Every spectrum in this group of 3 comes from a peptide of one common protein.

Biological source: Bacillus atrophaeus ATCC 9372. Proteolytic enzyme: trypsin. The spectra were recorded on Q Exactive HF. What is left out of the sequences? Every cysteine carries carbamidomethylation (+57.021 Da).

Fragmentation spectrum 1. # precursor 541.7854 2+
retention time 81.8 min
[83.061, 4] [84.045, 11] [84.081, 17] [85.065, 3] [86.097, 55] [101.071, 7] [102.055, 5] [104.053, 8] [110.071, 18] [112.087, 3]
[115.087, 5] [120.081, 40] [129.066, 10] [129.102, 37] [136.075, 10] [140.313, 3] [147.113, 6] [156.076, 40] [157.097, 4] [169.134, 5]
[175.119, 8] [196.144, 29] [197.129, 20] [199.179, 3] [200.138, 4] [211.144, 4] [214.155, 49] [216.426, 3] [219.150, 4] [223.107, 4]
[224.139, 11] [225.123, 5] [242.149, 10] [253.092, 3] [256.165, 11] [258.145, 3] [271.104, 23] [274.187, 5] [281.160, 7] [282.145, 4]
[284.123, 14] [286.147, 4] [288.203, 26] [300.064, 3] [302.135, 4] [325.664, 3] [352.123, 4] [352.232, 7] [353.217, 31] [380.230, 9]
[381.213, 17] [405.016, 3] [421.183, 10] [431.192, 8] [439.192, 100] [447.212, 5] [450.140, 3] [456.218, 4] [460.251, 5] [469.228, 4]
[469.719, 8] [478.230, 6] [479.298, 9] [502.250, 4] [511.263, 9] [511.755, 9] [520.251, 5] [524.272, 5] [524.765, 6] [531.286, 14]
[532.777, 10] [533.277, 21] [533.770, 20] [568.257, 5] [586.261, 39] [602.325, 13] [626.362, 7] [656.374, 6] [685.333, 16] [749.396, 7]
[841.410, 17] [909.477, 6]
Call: QIGVVFPADH
Estimated confidence: 0.99
Close rivals: none found
Assignments: y(1) (156.076), y(2) (271.104), y(4) (439.192), y(5) (586.261), y(6) (685.333), b(2) (242.149), y(2)-H2O (253.092), y(4)-H2O (421.183), b(2)-H2O (224.139), b(2)-NH3 (225.123), b(3)-H2O (281.160), b(3)-NH3 (282.145), b(4)-H2O (380.230), b(4)-NH3 (381.213), b(5)-H2O (479.298), b(6)-H2O (626.362), b(9)-H2O (909.477), a(1) (101.071), a(2) (214.155), parent-H2O++ (532.777), internal GV-CO (129.102), internal GV (157.097), internal GVV (256.165), internal PAD (284.123), internal FPAD (431.192), Q-NH3 immonium (84.045), L/I immonium (86.097), H immonium (110.071), F immonium (120.081)
Apparently also in the isolation window: METKVDGIFAAGDIR (3+, m/z 541.61): y(1) (175.119), y(2) (288.203), y(4) (460.251), y(5) (531.286), y(6) (602.325), y(7) (749.396)

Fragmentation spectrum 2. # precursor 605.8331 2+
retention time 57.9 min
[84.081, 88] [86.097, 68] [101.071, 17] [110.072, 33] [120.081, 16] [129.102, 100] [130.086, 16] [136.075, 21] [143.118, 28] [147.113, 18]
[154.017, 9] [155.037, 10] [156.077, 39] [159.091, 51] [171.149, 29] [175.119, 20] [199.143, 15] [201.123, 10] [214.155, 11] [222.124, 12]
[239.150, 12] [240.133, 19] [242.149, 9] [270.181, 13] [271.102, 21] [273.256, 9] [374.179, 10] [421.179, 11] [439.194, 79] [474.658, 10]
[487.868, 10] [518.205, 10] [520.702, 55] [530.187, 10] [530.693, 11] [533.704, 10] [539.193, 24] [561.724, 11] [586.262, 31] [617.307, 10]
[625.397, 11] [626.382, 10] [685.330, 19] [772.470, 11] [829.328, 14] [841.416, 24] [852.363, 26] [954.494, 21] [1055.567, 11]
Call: KQIGVVFPADH
Estimated confidence: 0.99
Close rivals: none found
Assignments: y(1) (156.077), y(2) (271.102), y(4) (439.194), y(5) (586.262), y(6) (685.330), y(8) (841.416), y(9) (954.494), b(6) (625.397), b(7) (772.470), y(4)-H2O (421.179), b(2)-H2O (239.150), b(2)-NH3 (240.133), internal IGV (270.181), K-NH3 immonium (84.081), L/I immonium (86.097), Q immonium (101.071), H immonium (110.072), F immonium (120.081)

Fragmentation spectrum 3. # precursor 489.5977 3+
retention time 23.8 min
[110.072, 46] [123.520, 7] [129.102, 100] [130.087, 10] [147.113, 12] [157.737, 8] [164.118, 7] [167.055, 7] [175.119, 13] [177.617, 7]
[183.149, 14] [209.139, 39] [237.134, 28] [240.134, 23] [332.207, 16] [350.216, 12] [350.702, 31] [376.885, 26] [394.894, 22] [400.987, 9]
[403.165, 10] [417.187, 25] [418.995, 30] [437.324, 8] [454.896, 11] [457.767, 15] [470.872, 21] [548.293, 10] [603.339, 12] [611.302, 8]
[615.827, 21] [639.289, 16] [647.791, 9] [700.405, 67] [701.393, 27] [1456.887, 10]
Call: HVLCEKPLASNAK
Estimated confidence: 0.99
Close rivals: none found
Assignments: y(1) (147.113), y(6) (603.339), y(7) (700.405), y(7)++ (350.702), y(11)++ (615.827), b(2) (237.134), b(3) (350.216), b(5) (639.289), y(1)-H2O (129.102), y(1)-NH3 (130.087), b(3)-H2O (332.207), a(2) (209.139), internal LCE (403.165), H immonium (110.072)

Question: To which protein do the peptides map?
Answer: Enzyme involved in biofilm formation (BATR1942_13405, A0ABM5M0D0).

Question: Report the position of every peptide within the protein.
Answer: HVLCEKPLASNAK (89-101), KQIGVVFPADH (317-327), QIGVVFPADH (318-327).

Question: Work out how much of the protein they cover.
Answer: The sequence coverage is 24 of 327 residues, equal to 7%.